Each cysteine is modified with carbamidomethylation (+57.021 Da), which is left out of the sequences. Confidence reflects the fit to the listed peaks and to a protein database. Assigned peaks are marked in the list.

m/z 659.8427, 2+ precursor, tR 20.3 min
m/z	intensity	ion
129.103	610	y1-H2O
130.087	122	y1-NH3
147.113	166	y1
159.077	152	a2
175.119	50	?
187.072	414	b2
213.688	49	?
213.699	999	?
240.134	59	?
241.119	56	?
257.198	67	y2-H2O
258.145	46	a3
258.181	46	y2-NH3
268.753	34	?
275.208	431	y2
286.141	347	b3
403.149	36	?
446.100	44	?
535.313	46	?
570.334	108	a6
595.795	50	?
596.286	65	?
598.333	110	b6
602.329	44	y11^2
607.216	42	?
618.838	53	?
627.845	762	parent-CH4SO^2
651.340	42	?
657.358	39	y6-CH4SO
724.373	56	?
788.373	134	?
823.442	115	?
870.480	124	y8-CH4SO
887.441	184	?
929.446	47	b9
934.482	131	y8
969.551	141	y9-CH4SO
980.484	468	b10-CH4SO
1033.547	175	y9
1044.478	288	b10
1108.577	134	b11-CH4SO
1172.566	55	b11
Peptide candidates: {"DAVVGRPSM[Oxidation]DKK": "99%"}
Modifications: oxidation on M9; Chemical formula: C54H95N17O19S; Mass error: -0.2 ppm; Matched intensity: 70%; Cleavages seen: 8 of 11; Organism: Homo sapiens

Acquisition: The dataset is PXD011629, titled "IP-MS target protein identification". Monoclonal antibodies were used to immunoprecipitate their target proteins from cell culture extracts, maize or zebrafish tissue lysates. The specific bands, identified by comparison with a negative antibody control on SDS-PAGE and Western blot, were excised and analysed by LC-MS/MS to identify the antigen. Proteins were proteolysed with trypsin. The method of fragmentation was HCD.